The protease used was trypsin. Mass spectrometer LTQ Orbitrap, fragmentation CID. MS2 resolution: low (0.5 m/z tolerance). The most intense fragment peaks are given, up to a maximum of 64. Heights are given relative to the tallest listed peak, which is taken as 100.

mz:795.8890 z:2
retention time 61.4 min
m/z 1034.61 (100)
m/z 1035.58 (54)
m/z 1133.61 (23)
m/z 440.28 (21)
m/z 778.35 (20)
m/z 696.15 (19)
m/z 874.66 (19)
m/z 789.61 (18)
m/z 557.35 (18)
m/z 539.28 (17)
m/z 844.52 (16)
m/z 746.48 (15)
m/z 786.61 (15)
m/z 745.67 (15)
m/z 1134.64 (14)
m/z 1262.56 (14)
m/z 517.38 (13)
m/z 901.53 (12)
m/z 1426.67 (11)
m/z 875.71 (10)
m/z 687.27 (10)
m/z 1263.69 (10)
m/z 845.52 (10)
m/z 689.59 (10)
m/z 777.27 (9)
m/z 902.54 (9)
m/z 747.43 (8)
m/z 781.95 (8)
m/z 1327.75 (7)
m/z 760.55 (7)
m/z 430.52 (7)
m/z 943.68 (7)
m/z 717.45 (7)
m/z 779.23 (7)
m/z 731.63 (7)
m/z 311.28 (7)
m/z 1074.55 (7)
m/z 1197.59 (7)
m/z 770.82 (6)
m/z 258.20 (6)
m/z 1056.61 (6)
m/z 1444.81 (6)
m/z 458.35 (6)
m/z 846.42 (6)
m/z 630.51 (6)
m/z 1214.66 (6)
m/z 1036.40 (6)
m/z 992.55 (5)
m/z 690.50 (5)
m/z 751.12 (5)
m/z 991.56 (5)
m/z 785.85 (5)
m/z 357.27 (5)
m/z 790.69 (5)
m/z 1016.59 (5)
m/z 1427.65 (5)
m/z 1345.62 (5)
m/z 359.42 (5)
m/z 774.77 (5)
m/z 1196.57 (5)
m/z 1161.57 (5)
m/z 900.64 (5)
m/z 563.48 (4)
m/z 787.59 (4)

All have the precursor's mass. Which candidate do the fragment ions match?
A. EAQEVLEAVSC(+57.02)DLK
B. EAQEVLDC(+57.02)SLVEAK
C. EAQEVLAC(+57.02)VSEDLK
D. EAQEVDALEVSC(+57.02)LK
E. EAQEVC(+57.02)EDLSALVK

E, that is, EAQEVC(+57.02)EDLSALVK. Matches (b and y ions) = 10 for A, 10 for B, 11 for C, 9 for D and 19 for E.

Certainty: very strong
Peak labels: 1034.61 (y(9)); 1035.58 (y(9) 13C); 1133.61 (y(10)); 440.28 (b(4)-H2O); 696.15 (y(12)²⁺); 874.66 (y(8)); 557.35 (b(5)); 539.28 (b(5)-H2O); 745.67 (y(7)); 1134.64 (y(10) 13C); 1262.56 (y(11)); 517.38 (y(5)); 1426.67 (b(13)-H2O); 875.71 (y(8) 13C); 1263.69 (y(11) 13C); 1327.75 (b(12)-H2O); 430.52 (y(4)); 717.45 (b(6)); 731.63 (y(13)²⁺); 311.28 (b(3)-H2O); 1074.55 (b(9)); 1056.61 (b(9)-H2O); 458.35 (b(4)); 630.51 (y(6)); 1214.66 (b(11)-H2O); 1016.59 (y(9)-H2O); 1345.62 (b(12)); 359.42 (y(3)); 1161.57 (b(10))